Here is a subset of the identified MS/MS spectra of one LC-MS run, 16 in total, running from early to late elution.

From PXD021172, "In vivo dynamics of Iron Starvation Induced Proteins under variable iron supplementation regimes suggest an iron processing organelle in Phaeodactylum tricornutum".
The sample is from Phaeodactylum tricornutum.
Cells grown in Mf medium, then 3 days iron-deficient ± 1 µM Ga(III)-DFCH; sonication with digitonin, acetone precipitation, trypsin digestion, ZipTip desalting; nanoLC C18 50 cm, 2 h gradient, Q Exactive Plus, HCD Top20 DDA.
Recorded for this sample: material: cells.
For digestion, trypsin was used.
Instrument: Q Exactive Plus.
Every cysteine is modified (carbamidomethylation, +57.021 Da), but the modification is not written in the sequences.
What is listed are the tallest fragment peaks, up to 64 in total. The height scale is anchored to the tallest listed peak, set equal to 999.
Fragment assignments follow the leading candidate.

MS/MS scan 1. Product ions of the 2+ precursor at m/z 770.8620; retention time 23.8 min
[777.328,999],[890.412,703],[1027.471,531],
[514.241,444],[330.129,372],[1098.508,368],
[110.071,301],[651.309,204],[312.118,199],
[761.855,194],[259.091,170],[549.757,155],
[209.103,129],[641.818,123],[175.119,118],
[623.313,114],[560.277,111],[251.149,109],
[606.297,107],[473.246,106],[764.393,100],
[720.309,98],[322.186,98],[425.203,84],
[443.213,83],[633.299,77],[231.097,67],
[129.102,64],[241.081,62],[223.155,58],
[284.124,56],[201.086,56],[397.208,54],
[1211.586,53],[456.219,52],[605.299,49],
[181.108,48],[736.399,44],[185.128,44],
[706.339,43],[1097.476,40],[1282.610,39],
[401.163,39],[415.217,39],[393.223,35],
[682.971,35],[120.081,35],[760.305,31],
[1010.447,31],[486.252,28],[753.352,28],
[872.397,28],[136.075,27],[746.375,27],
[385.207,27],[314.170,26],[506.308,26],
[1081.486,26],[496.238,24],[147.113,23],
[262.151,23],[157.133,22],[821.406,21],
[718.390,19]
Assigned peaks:
ion	m/z
y1	175.12
y2	262.15
y4	473.25
y5	560.28
y6	720.31
y7	777.33
y8	890.41
y9	1027.47
y10	1098.51
y10^2+	549.76
y11	1211.59
y11^2+	606.30
y12^2+	641.82
y13^2+	706.34
b2	259.09
b3	330.13
b4	443.21
b6	651.31
b7	764.39
b8	821.41
y4-17	456.22
y7-17	760.31
y8-18	872.40
y9-17	1010.45
y10-17	1081.49
b2-18	241.08
b3-18	312.12
b4-18	425.20
b5-18	496.24
b6-18	633.30
b7-18	746.38
a2	231.10
a4	415.22
a6	623.31
a7	736.40
precursor-18^2+	761.86
internal AL-28	157.13
internal AH-28	181.11
internal AL	185.13
internal EA	201.09
internal AH	209.10
internal HL-28	223.16
internal HL	251.15
internal EAL	314.17
internal LAH	322.19
internal EALA	385.21
internal ALAH	393.22
immonium H	110.07
Peptide call: EEALAHLGCSPNSR
Confidence in the match: 99%
Matched intensity: 87%
Measured neutral mass: 1539.709 Da

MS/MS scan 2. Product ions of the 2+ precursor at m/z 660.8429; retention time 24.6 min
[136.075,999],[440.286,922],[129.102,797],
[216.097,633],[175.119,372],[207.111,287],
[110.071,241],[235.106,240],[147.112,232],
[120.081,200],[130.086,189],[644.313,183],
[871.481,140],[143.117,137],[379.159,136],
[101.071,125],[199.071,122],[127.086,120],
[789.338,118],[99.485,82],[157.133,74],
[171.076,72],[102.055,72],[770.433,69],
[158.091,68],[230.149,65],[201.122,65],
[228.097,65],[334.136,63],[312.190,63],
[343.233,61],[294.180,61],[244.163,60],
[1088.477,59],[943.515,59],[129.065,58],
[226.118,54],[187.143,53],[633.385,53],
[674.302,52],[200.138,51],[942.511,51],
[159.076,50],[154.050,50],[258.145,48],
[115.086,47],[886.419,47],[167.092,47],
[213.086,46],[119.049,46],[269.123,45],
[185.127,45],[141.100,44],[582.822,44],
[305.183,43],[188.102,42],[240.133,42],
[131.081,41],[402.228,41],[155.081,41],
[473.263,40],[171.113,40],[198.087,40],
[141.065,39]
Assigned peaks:
ion	m/z
y1	147.11
y3	343.23
y4	440.29
y8	770.43
y9	871.48
y10	942.51
b2	216.10
b3	379.16
y1-18	129.10
y1-17	130.09
y6-17^2+	305.18
b2-18	198.09
b2-17	199.07
a2	188.10
internal TG-28	131.08
internal TG-18	141.07
internal TG	159.08
internal YA-28	207.11
internal YA	235.11
internal VPP	294.18
immonium Y	136.08
y10 iso1	943.52
Peptide call: TNYATGSSVPPVK
Confidence in the match: 99%
Matched intensity: 61%
Measured neutral mass: 1319.671 Da

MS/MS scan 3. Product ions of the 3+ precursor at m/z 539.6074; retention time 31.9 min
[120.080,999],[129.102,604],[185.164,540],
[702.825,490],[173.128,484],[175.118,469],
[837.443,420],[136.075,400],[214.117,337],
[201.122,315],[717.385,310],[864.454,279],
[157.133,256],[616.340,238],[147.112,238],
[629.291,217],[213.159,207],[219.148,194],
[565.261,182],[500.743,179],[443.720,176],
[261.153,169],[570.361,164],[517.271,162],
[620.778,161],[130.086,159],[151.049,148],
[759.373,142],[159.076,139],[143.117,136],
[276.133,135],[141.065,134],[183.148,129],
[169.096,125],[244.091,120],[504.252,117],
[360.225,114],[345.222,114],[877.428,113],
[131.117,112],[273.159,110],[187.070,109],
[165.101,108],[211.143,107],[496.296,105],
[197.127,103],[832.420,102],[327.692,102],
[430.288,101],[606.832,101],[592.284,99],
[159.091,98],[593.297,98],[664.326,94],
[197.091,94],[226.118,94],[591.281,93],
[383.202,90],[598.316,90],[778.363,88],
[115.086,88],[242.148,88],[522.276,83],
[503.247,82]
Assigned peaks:
ion	m/z
y1	175.12
y3	430.29
y4^2+	273.16
y7^2+	443.72
y8^2+	500.74
y9^2+	565.26
y10^2+	629.29
y11^2+	702.83
y12^2+	759.37
b2	213.16
b3	360.23
y10-17^2+	620.78
a2	185.16
immonium F	120.08
Peptide call: VLFQENPEDDRVR
Confidence in the match: 99%
Matched intensity: 33%
Measured neutral mass: 1615.800 Da

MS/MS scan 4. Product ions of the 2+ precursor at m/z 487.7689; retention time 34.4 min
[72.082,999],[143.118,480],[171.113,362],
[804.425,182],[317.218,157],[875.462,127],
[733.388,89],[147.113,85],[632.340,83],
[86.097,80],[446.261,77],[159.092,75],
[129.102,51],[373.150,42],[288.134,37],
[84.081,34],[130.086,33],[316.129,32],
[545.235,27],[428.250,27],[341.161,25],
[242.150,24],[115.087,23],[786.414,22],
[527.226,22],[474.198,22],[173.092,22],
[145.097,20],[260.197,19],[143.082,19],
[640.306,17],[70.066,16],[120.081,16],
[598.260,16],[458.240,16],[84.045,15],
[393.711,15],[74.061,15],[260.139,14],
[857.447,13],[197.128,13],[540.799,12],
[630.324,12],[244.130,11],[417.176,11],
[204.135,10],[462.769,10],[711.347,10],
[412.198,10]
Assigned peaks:
ion	m/z
y1	147.11
y2	260.20
y3	317.22
y4	446.26
y5	632.34
y6	733.39
y7	804.43
y8	875.46
b2	171.11
b3	242.15
y1-18	129.10
y1-17	130.09
y4-18	428.25
y7-18	786.41
y7-18^2+	393.71
y8-18	857.45
b6-18	640.31
a2	143.12
internal AA-28	115.09
internal AA	143.08
internal AT-28	145.10
internal AT	173.09
internal AAT	244.13
internal TW-28	260.14
internal TW	288.13
internal WE	316.13
internal WEG	373.15
internal TWE	417.18
internal TWEG	474.20
immonium V	72.08
immonium T	74.06
immonium E-18	84.05
immonium K-17	84.08
immonium L/I	86.10
immonium W	159.09
Peptide call: VAATWEGIK
Confidence in the match: 99%
Matched intensity: 94%
Measured neutral mass: 973.523 Da

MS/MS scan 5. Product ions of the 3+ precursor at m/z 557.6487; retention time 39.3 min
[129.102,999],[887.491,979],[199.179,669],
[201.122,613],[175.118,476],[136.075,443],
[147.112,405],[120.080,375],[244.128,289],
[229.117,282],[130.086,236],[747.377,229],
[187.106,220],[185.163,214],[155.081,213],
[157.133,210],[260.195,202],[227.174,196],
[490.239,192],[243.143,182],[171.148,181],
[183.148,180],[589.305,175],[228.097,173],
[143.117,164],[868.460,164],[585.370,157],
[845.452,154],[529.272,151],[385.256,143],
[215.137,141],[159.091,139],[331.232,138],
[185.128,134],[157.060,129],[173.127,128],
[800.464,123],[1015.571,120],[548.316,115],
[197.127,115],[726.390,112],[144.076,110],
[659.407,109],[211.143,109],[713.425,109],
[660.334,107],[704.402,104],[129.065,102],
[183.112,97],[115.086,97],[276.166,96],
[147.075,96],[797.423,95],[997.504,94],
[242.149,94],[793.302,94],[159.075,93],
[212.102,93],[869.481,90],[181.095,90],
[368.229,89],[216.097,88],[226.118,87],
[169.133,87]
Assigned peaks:
ion	m/z
y1	147.11
y2	260.20
y3	331.23
y6	659.41
y9	1015.57
b2	229.12
y1-18	129.10
y1-17	130.09
a2	201.12
Peptide call: VEEGLKQEVNTLALK
Confidence in the match: 90%
Matched intensity: 24%
Measured neutral mass: 1669.924 Da

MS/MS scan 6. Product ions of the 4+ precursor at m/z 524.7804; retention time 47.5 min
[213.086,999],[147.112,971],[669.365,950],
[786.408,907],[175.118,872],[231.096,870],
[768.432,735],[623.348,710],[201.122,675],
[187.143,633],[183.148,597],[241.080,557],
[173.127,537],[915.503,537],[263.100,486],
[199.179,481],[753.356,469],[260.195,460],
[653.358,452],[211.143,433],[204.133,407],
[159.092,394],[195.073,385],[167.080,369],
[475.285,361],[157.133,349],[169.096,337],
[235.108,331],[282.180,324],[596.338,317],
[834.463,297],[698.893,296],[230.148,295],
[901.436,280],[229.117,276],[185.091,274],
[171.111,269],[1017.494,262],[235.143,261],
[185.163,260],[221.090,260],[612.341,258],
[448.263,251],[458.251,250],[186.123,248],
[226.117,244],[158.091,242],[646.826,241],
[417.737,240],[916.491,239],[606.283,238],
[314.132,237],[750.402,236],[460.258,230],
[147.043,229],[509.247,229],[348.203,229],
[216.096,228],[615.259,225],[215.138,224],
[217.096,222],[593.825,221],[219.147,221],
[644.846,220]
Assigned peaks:
ion	m/z
y1	147.11
y2	260.20
y4	475.29
y5	612.34
y6	669.37
y7	768.43
y8	915.50
y8^2+	458.25
y11^2+	593.83
y13^2+	698.89
y17^4+	460.26
b2-18	241.08
a2	231.10
internal PLA	282.18
internal PDT	314.13
Peptide call: EEPDTKPLASLFVGHSQLK
Confidence in the match: 99%
Matched intensity: 29%
Measured neutral mass: 2095.092 Da

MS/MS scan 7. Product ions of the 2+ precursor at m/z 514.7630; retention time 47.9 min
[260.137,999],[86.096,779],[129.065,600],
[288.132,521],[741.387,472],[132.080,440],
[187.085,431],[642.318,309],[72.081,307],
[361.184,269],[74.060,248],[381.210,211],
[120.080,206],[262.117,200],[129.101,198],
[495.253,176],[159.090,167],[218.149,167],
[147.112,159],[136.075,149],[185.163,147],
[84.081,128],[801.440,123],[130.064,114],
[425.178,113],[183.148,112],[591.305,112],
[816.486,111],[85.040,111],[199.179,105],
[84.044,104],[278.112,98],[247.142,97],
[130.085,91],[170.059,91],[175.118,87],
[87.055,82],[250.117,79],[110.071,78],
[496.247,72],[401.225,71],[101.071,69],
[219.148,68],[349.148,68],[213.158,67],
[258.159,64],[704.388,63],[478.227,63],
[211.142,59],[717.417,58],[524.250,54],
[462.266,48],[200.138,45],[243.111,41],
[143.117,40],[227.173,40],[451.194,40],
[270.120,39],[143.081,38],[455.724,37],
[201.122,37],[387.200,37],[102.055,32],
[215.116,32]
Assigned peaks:
ion	m/z
y1	147.11
y2	218.15
y3	381.21
y4	495.25
y5	642.32
y6	741.39
b2	288.13
b3	387.20
y1-18	129.10
y1-17	130.09
y2-18	200.14
y2-17	201.12
y4-17	478.23
y7-17^2+	455.72
b2-18	270.12
a1	74.06
a2	260.14
internal VF-28	219.15
internal VF	247.14
internal NY-28	250.12
internal FN	262.12
internal NY	278.11
internal NYA	349.15
internal VFN	361.18
internal FNY	425.18
internal VFNY	524.25
immonium V	72.08
immonium K-17	84.08
immonium N	87.06
immonium F	120.08
immonium Y	136.08
immonium W	159.09
Peptide call: TWVFNYAK
Confidence in the match: 99%
Matched intensity: 57%
Measured neutral mass: 1027.511 Da

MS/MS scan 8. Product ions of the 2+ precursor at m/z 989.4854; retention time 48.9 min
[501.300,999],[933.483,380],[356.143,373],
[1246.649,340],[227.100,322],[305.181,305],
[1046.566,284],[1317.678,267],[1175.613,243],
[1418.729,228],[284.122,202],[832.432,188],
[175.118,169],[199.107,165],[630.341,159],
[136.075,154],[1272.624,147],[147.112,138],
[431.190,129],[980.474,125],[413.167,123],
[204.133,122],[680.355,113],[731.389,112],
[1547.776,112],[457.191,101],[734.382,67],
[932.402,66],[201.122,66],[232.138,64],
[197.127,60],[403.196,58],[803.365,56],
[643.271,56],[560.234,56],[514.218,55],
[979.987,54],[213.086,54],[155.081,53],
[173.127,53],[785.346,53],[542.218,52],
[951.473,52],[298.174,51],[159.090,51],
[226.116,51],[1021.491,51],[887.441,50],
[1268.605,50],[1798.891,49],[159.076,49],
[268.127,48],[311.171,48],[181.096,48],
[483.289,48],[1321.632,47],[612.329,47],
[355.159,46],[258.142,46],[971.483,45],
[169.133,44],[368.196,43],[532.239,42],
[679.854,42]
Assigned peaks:
ion	m/z
y1	147.11
y2	204.13
y3	305.18
y5	501.30
y6	630.34
y7	731.39
y8	832.43
y9	933.48
y10	1046.57
y11	1175.61
y12	1246.65
y13	1317.68
y14	1418.73
y15	1547.78
y17^2+	887.44
b4	431.19
b5	560.23
b9	932.40
y5-18	483.29
y6-18	612.33
b5-18	542.22
b6-18	643.27
b8-18	785.35
a4	403.20
a5	532.24
precursor-18^2+	980.47
internal GP	155.08
internal TG	159.08
internal PV-28	169.13
internal VT-28	173.13
internal PV	197.13
internal PE-28	199.11
internal VT	201.12
internal PE	227.10
internal VTG	258.14
internal GPE	284.12
internal PVT	298.17
internal PEE	356.14
internal GPEE	413.17
internal PEET	457.19
Peptide call: FGPEETAAEITTTEPVTGK
Confidence in the match: 99%
Matched intensity: 80%
Measured neutral mass: 1976.956 Da

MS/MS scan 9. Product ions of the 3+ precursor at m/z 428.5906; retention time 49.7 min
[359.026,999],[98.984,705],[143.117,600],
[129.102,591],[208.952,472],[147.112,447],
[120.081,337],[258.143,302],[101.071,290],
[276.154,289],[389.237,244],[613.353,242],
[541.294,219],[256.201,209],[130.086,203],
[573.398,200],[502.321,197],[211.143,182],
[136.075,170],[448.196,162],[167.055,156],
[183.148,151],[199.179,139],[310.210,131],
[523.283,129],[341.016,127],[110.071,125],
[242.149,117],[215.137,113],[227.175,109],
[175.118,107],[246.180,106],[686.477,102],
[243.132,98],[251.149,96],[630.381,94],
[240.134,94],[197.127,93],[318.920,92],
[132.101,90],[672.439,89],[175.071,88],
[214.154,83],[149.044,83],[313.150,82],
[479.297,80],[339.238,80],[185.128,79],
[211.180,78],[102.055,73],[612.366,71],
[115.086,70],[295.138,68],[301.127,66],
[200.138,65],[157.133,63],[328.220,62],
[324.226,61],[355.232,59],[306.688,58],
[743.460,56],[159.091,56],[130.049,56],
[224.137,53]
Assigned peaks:
ion	m/z
y1	147.11
y2	276.15
y3	389.24
y4	502.32
y5	630.38
y6	743.46
b5	541.29
y1-18	129.10
y1-17	130.09
y2-18	258.14
y5-18	612.37
y5-17	613.35
y5-18^2+	306.69
b3-18	313.15
b5-18	523.28
a2	175.07
internal PLI	324.23
internal KPL	339.24
internal LIQ	355.23
immonium Q	101.07
immonium E	102.06
Peptide call: DSKPLIQLLEK
Confidence in the match: 99%
Matched intensity: 35%
Measured neutral mass: 1282.750 Da

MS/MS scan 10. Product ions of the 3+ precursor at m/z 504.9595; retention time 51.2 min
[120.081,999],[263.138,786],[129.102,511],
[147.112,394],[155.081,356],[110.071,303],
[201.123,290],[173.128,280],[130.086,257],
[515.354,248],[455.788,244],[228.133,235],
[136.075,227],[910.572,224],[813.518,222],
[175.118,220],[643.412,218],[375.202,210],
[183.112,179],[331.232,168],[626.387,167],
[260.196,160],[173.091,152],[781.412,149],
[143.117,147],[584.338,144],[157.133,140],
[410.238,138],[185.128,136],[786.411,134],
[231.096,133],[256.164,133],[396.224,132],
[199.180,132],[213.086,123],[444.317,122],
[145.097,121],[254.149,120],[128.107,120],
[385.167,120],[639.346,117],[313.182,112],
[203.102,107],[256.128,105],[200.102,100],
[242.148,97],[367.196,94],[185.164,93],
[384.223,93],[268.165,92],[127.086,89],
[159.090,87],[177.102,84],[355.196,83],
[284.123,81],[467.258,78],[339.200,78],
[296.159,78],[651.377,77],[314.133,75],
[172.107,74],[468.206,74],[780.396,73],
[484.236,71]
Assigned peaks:
ion	m/z
y1	147.11
y2	260.20
y3	331.23
y4	444.32
y5	515.35
y6	643.41
y8	813.52
y9	910.57
y9^2+	455.79
b2	201.12
y1-18	129.10
y1-17	130.09
y6-17	626.39
b2-18	183.11
b3-18	254.15
b4-18	355.20
b5-18	484.24
a2	173.13
internal TPG	256.13
internal ALA	256.16
internal PGL	268.17
internal QALA	384.22
internal PGLQ	396.22
internal PGLQA	467.26
Peptide call: VTATETPGLQALALK
Confidence in the match: 99%
Matched intensity: 40%
Measured neutral mass: 1511.857 Da

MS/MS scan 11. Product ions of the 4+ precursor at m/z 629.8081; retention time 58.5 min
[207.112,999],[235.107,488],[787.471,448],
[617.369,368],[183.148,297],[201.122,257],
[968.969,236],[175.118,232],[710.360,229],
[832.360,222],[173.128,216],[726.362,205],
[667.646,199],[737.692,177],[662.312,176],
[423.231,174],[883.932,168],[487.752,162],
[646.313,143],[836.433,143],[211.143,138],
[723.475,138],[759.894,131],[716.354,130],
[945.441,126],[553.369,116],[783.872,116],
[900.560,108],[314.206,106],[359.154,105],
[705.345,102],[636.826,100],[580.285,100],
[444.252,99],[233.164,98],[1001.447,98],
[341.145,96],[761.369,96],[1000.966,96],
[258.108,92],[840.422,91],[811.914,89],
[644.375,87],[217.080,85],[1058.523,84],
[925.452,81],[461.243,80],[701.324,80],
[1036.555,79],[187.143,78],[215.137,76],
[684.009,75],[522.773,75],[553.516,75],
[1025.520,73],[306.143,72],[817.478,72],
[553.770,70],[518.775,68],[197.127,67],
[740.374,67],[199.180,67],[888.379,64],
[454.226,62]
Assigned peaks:
ion	m/z
y1	175.12
y4	461.24
y7^2+	423.23
y8^2+	487.75
y11^2+	662.31
y12^2+	726.36
y13^2+	783.87
y14^2+	840.42
y15^2+	883.93
y17^2+	1000.97
y17^3+	667.65
y18^3+	705.35
y19^3+	737.69
y20^3+	761.37
b2	235.11
b3	306.14
y17-64^2+	968.97
a2	207.11
Peptide call: SFAPLSM[Oxidation]SLDKYADELRDTANR
Confidence in the match: 99%
Matched intensity: 41%
Measured neutral mass: 2515.203 Da

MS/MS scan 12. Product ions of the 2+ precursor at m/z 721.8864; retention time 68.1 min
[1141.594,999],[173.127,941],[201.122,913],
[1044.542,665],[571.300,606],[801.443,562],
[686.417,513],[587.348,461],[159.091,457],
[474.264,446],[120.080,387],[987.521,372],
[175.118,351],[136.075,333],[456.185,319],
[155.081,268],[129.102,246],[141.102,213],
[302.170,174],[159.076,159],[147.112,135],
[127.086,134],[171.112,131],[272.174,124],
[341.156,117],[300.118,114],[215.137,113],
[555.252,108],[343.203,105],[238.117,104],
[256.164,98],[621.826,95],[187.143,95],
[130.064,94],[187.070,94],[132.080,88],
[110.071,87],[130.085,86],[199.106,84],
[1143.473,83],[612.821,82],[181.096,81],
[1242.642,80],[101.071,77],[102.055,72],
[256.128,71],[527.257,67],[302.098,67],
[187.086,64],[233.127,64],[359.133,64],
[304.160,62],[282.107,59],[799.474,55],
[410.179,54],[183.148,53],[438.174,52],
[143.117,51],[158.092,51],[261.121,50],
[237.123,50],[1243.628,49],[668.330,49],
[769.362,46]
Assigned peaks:
ion	m/z
y1	175.12
y2	304.16
y4	474.26
y5	587.35
y6	686.42
y7	801.44
y8	987.52
y9	1044.54
y10	1141.59
y10^2+	571.30
y11	1242.64
y11^2+	621.83
b2	201.12
b3	302.17
y1-17	158.09
y11-18^2+	612.82
a2	173.13
internal PG-28	127.09
internal LG-28	143.12
internal PG	155.08
internal LG	171.11
internal TP-18	181.10
internal LT-28	187.14
internal TP	199.11
internal LT	215.14
internal TPG-18	238.12
internal TPG	256.13
internal PGW	341.16
internal GWD	359.13
internal PGWD	456.19
internal PGWDV	555.25
immonium E	102.06
immonium W	159.09
Peptide call: SLTPGWDVLGLER
Confidence in the match: 99%
Matched intensity: 74%
Measured neutral mass: 1441.758 Da

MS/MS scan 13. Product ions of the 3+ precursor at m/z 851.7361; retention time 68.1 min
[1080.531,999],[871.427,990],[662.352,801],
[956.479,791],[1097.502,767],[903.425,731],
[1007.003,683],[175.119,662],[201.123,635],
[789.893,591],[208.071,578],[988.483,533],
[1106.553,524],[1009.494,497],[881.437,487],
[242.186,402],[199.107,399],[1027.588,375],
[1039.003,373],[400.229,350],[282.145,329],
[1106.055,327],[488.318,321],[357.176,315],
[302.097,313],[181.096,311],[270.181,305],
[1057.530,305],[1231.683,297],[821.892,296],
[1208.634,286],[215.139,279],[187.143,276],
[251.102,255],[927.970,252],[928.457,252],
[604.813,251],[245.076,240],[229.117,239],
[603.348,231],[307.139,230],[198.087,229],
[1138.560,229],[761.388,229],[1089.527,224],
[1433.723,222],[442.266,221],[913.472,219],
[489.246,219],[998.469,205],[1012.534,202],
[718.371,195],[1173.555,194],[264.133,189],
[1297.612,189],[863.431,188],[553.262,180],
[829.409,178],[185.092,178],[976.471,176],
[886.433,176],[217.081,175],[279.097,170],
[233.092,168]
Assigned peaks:
ion	m/z
y1	175.12
y4	400.23
y11^2+	662.35
y14^2+	821.89
y15^2+	903.43
y17^2+	988.48
y18^2+	1039.00
y19^2+	1089.53
b2	279.10
y8-17	913.47
y9-17	1012.53
y14-64^2+	789.89
y15-64^2+	871.43
y17-64^2+	956.48
y18-64^2+	1007.00
y19-64^2+	1057.53
y19-18^2+	1080.53
a2	251.10
internal PTTG	357.18
Peptide call: YDPTTGIYGM[Oxidation]DFFVCLTRPGAR
Confidence in the match: 90%
Matched intensity: 42%
Measured neutral mass: 2552.186 Da

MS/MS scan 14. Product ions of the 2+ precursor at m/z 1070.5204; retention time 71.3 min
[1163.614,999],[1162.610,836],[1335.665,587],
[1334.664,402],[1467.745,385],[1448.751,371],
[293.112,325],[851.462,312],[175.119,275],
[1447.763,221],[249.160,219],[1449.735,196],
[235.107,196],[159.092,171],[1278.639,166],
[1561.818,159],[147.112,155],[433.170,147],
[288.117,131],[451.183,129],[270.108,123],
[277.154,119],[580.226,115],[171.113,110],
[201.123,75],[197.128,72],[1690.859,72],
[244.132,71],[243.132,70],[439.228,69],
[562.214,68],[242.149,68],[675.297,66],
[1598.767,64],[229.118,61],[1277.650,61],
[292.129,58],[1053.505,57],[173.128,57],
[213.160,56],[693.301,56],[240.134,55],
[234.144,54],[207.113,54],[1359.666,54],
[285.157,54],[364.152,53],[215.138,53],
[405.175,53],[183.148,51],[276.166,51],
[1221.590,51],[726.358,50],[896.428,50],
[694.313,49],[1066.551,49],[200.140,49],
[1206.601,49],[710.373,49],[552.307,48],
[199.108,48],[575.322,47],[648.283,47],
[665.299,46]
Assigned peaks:
ion	m/z
y1	175.12
y2	276.17
y3	439.23
y4	552.31
y7	851.46
y10	1162.61
y11	1277.65
y12	1334.66
y13	1447.76
b3	288.12
b4	451.18
b5	580.23
b6	693.30
b3-18	270.11
b4-18	433.17
b5-18	562.21
b6-18	675.30
internal AYE	364.15
y10 iso1	1163.61
y12 iso1	1335.67
Peptide call: ESAYEILGDPVDGEILYTR
Confidence in the match: 90%
Matched intensity: 52%
Measured neutral mass: 2139.026 Da

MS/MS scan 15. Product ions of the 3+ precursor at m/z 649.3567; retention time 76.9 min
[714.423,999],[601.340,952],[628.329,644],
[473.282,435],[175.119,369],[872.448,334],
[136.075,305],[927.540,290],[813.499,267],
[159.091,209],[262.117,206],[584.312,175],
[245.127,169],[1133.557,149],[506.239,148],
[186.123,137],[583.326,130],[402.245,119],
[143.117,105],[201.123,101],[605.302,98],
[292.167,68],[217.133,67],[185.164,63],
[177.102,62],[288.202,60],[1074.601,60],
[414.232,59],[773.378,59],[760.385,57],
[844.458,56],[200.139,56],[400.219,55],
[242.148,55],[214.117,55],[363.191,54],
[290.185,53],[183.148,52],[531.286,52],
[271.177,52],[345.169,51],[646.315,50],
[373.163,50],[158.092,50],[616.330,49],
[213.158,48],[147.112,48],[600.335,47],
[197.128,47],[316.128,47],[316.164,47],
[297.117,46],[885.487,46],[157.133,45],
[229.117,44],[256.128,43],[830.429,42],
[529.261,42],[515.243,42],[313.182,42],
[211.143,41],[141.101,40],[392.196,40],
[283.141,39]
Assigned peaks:
ion	m/z
y1	175.12
y2	288.20
y3	402.25
y4	473.28
y5	601.34
y6	714.42
y7	813.50
y8	927.54
y9	1074.60
b4	414.23
b5	529.26
b6	628.33
b7^2+	363.19
b8	872.45
b10	1133.56
y1-17	158.09
y2-17	271.18
y5-17	584.31
b3-18	283.14
b5-18^2+	256.13
a6	600.34
a8	844.46
internal VI-28	185.16
internal GK	186.12
internal VP	197.13
internal LD-28	201.12
internal VI	213.16
internal NV	214.12
internal PF-28	217.13
internal LD	229.12
internal IQ	242.15
internal PF	245.13
internal FN	262.12
internal PFF	392.20
internal PFFN	506.24
internal PFFNV	605.30
Peptide call: DGKLDVPFFNVIQANLR
Confidence in the match: 99%
Matched intensity: 77%
Measured neutral mass: 1945.048 Da

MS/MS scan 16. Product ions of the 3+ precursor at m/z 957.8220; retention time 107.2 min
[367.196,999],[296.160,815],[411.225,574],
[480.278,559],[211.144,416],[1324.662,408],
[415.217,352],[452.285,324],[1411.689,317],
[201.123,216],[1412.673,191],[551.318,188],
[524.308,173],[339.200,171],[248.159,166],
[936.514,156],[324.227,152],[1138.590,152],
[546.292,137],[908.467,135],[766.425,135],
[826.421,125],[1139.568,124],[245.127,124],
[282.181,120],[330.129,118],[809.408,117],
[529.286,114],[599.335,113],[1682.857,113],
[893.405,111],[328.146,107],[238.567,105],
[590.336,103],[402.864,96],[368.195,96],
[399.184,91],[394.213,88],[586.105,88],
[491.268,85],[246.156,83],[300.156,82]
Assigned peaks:
ion	m/z
y2	248.16
y3	411.23
y4	524.31
y6	766.43
y10	1138.59
y12	1324.66
y13	1411.69
b8	826.42
b3-17	296.16
b4-17	367.20
b5-17	480.28
b6-17	551.32
b8-17	809.41
b9-17	908.47
internal LS	201.12
internal AVE	300.16
internal AEE	330.13
Peptide call: QALAIAEEVSSTFLSGESDAVELLYTK
Confidence in the match: 90%
Matched intensity: 59%
Measured neutral mass: 2870.444 Da